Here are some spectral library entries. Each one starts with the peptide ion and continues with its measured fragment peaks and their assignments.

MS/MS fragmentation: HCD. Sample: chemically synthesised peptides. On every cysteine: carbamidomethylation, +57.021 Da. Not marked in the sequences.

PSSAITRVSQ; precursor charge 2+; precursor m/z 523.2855
mz=129.102; ab=5
mz=136.076; ab=4
mz=147.076; ab=23; assignment=y1
mz=157.097; ab=19; assignment=a2
mz=167.082; ab=4; assignment=b2-18
mz=173.129; ab=4
mz=182.081; ab=12
mz=185.092; ab=54; assignment=b2
mz=201.123; ab=9
mz=203.103; ab=8
mz=205.118; ab=6
mz=217.082; ab=4; assignment=y2-17
mz=226.155; ab=6
mz=234.108; ab=23; assignment=y2
mz=250.118; ab=9
mz=254.113; ab=15; assignment=b3-18
mz=272.124; ab=15; assignment=b3
mz=315.166; ab=4; assignment=y3-18
mz=325.151; ab=12; assignment=b4-18
mz=327.203; ab=3
mz=329.182; ab=5
mz=333.177; ab=6; assignment=y3
mz=343.161; ab=34; assignment=b4
mz=366.166; ab=8
mz=406.735; ab=5; assignment=b8^2+
mz=420.723; ab=4
mz=422.238; ab=24; assignment=y8-18^2+
mz=428.251; ab=6; assignment=a5
mz=438.236; ab=3; assignment=b5-18
mz=446.228; ab=3
mz=450.251; ab=15; assignment=b9^2+
mz=455.232; ab=9
mz=456.245; ab=24; assignment=b5
mz=464.236; ab=9
mz=471.238; ab=5
mz=489.278; ab=12; assignment=y4
mz=504.768; ab=5
mz=505.275; ab=21
mz=513.772; ab=14
mz=514.284; ab=57; assignment=precursor-18^2+
mz=515.274; ab=5
mz=557.293; ab=4; assignment=b6
mz=590.326; ab=64; assignment=y5
mz=663.311; ab=4
mz=681.320; ab=10
mz=703.409; ab=54; assignment=y6
mz=713.393; ab=8; assignment=b7
mz=718.340; ab=19
mz=739.391; ab=6
mz=769.373; ab=11
mz=774.447; ab=29; assignment=y7
mz=812.463; ab=22; assignment=b8
mz=819.401; ab=5
mz=840.435; ab=6
mz=843.426; ab=8
mz=846.395; ab=16
mz=861.479; ab=100; assignment=y8
mz=865.405; ab=10
mz=899.495; ab=22; assignment=b9
mz=927.470; ab=4
mz=930.496; ab=5; assignment=y9-18
mz=933.425; ab=16
mz=948.511; ab=62; assignment=y9
mz=958.494; ab=8
Reliability: firm

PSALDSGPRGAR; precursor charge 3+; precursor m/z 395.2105
mz=112.087; ab=4; assignment=R-17 immonium
mz=115.087; ab=2
mz=116.071; ab=2
mz=131.082; ab=18; assignment=internal SA-28
mz=145.061; ab=2; assignment=internal SG
mz=157.097; ab=17; assignment=a2
mz=157.134; ab=13; assignment=internal AL-28
mz=158.091; ab=3; assignment=y1-17
mz=159.077; ab=14; assignment=internal SA
mz=167.082; ab=7; assignment=b2-18
mz=175.119; ab=18; assignment=y1
mz=185.092; ab=6; assignment=b2
mz=185.129; ab=4; assignment=internal AL
mz=201.123; ab=2; assignment=internal LD-28
mz=212.140; ab=3
mz=229.118; ab=6; assignment=internal LD
mz=237.135; ab=3
mz=238.118; ab=4; assignment=b3-18
mz=256.129; ab=3; assignment=b3
mz=270.156; ab=9; assignment=y5-17^2+
mz=272.160; ab=3; assignment=internal SAL
mz=278.670; ab=3; assignment=y5^2+
mz=294.156; ab=3
mz=298.667; ab=8; assignment=y6-17^2+
mz=300.155; ab=3; assignment=internal ALD
mz=303.178; ab=10; assignment=y3
mz=307.180; ab=5; assignment=y6^2+
mz=329.685; ab=2
mz=333.178; ab=4
mz=333.674; ab=2
mz=335.690; ab=2
mz=341.691; ab=5; assignment=y7-18^2+
mz=342.184; ab=9; assignment=y7-17^2+
mz=350.696; ab=100; assignment=y7^2+
mz=387.190; ab=2; assignment=internal SALD
mz=398.215; ab=2; assignment=internal SGPR
mz=399.698; ab=2; assignment=y8-17^2+
mz=408.210; ab=6; assignment=y8^2+
mz=442.252; ab=3; assignment=y4-17
mz=456.240; ab=2; assignment=y9-17^2+
mz=464.752; ab=8; assignment=y9^2+
mz=498.279; ab=4
mz=500.271; ab=15; assignment=y10^2+
mz=526.274; ab=3
mz=528.781; ab=2
mz=534.781; ab=4; assignment=y11-18^2+
mz=539.305; ab=11; assignment=y5-17
mz=543.787; ab=37; assignment=y11^2+
mz=553.324; ab=2
mz=596.327; ab=13; assignment=y6-17
mz=640.353; ab=5
mz=658.364; ab=2
mz=659.305; ab=3
mz=683.359; ab=20; assignment=y7-17
mz=700.384; ab=2; assignment=y7
mz=755.380; ab=5
mz=773.392; ab=3
mz=780.374; ab=2
mz=781.366; ab=2
mz=797.422; ab=2
mz=798.387; ab=20; assignment=y8-17
mz=884.458; ab=3
mz=911.471; ab=5; assignment=y9-17
mz=930.466; ab=3
Reliability: firm